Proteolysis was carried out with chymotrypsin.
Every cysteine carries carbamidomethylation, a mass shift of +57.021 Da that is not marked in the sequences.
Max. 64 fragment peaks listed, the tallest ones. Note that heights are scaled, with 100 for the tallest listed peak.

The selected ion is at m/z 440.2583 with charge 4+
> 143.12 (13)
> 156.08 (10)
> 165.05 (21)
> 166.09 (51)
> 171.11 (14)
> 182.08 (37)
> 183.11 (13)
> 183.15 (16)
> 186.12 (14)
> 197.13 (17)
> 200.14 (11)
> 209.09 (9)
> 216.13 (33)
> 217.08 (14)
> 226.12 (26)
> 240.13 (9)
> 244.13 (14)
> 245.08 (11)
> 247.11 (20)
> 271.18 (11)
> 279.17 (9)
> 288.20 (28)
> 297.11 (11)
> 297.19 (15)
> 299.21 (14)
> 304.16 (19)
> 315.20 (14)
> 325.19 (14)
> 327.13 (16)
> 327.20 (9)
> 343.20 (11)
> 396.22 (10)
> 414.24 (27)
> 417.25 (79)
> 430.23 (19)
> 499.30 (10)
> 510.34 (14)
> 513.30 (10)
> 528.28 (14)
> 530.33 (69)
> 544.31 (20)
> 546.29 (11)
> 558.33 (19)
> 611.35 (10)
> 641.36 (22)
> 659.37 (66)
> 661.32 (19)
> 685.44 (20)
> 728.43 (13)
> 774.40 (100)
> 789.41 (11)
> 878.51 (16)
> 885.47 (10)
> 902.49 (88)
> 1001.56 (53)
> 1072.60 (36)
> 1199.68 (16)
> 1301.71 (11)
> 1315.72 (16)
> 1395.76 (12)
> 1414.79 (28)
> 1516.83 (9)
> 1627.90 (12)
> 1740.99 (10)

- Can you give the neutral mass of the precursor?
  First m/z − 1.00728, then × 4: 1757.004 Da.

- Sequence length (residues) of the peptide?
  The peptide is 15 residues long.

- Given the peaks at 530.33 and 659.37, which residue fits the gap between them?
  Between the peaks lies a gap of 129.04, matching glutamate (E), for which the residue mass is 129.04.

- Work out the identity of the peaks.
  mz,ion
774.40,y6
902.49,y7
417.25,y3
530.33,y4
659.37,y5
1001.56,y8
1072.60,y9
216.13,b2
1414.79,y12
288.20,y2
414.24,int. VDKA
641.36,y5-H2O
558.33,b5
430.23,int. SKVD
1315.72,y11
297.19,int. SKV-H2O
244.13,int. DK
299.21,int. KAV
217.08,int. DE-CO
528.28,int. ELER
171.11,int. AV
315.20,int. SKV
143.12,int. AV-CO
200.14,int. KA
245.08,int. DE
271.18,y2-NH3
343.20,int. KVD
513.30,y4-NH3
885.47,y7-NH3
327.20,b3-NH3

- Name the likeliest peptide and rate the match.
  KSKVDKAVKDELERL
Confidence: confident, 99%
Alternatives: -

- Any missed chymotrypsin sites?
  1, C-terminal to L12.